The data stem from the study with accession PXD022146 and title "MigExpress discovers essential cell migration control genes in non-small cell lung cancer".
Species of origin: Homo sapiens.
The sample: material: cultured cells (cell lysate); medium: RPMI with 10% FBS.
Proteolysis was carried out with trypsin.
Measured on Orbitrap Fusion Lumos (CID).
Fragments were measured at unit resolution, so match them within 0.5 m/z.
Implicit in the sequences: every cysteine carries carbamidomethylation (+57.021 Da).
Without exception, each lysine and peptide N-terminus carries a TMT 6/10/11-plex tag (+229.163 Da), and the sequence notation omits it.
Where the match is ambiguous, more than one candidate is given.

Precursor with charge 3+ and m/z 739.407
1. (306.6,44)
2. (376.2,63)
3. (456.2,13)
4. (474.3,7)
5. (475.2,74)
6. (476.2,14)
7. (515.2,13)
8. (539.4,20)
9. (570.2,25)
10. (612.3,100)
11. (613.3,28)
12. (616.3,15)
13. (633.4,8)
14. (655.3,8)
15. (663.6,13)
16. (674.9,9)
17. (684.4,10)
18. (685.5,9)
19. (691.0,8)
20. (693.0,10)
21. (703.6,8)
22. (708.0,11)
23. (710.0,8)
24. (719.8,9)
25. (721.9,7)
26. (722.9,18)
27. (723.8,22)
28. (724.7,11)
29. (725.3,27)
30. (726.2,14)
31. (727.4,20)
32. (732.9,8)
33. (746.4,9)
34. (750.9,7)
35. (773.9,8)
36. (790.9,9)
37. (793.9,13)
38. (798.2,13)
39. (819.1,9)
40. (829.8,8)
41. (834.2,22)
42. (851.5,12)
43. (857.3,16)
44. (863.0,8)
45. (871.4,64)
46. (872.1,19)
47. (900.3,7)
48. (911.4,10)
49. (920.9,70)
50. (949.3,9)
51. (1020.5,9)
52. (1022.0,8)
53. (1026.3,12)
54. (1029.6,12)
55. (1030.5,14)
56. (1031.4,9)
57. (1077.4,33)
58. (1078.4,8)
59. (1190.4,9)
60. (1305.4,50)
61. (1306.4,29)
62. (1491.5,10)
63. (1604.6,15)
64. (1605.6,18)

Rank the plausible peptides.
WVTSMNEIDWLHVK
Chance of being right: 0.99
Close rivals: -

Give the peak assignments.
y3^2+ (306.6) | y1 (376.2) | y5^2+ (456.2) | y2 (475.2) | y2 isotope (476.2) | b2 (515.2) | b7^2+ (539.4) | y7^2+ (570.2) | y3 (612.3) | y3 isotope (613.3) | b3 (616.3) | y4 (725.3) | y4 isotope (726.2) | b10^2+ (746.4) | b11-18^2+ (793.9) | b5 (834.2) | y12^2+ (851.5) | b12^2+ (871.4) | y5 (911.4) | b13^2+ (920.9) | y6 (1026.3) | b7 (1077.4) | b7 isotope (1078.4) | b8 (1190.4) | b9 (1305.4) | b9 isotope (1306.4) | b10 (1491.5) | b11 (1604.6) | b11 isotope (1605.6)